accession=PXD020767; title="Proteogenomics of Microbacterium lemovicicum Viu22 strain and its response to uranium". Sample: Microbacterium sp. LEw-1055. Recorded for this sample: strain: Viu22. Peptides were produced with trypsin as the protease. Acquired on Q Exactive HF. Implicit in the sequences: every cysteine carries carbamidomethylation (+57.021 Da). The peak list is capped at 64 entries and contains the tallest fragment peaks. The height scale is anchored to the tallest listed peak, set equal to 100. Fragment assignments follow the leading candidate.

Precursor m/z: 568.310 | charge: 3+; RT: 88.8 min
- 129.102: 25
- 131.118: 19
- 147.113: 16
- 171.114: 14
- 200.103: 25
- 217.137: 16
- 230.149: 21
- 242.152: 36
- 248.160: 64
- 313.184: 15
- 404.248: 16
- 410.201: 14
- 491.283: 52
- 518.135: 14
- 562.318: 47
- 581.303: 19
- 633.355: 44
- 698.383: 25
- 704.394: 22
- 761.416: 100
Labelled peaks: y1 147.113 | y2 248.160 | y4 404.248 | y5 491.283 | y6 562.318 | y7 633.355 | y8 704.394 | y9 761.416 | b2 242.152 | b3 313.184 | b8 698.383 | y1-H2O 129.102 | y2-H2O 230.149 | internal-IG 171.114 | internal-QA 200.103
Rank 1: LQAAGVSAMIGAAASGVTK, probability 0.99
Explained intensity: 86%
Backbone bonds with an ion: 11 of 18
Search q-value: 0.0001
Measured neutral mass: 1701.908 Da